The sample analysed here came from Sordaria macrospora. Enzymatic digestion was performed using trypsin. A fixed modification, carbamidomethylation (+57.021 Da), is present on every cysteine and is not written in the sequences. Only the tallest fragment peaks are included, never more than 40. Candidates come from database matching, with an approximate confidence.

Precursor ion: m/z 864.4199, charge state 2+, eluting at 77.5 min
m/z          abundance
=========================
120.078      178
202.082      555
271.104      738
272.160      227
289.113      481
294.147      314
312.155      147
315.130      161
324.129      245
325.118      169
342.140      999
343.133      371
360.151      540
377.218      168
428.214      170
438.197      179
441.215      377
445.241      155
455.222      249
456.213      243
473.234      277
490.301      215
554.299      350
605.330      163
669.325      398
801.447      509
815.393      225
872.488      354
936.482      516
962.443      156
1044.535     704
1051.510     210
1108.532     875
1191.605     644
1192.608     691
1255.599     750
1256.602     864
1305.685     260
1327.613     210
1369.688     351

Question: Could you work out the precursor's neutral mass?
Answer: First m/z − 1.00728, then × 2: 1726.825 Da.

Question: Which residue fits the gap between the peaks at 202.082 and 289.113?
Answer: Between the peaks lies a gap of 87.031, matching serine (S), for which the residue mass is 87.032.

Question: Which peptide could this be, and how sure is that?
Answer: SNSALFGDAPVDLFM(+15.99)K (0.99)

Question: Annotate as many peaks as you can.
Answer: 294.147 [y2]; 441.215 [y3]; 554.299 [y4]; 669.325 [y5]; 936.482 [y8]; 1051.510 [y9]; 1108.532 [y10]; 1255.599 [y11]; 202.082 [b2]; 289.113 [b3]; 360.151 [b4]; 473.234 [b5]; 377.218 [y3-CH4SO]; 490.301 [y4-CH4SO]; 605.330 [y5-CH4SO]; 801.447 [y7-CH4SO]; 872.488 [y8-CH4SO]; 1044.535 [y10-CH4SO]; 1191.605 [y11-CH4SO]; 271.104 [b3-H2O]; 342.140 [b4-H2O]; 455.222 [b5-H2O]; 445.241 [a5]; 272.160 [int SAL]; 312.155 [int PVD]; 120.078 [imm F]; 1192.608 [y11-CH4SO iso1]; 1256.602 [y11 iso1]

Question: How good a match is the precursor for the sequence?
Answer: The m/z should be 864.4191 in theory, so the error is +0.9 ppm.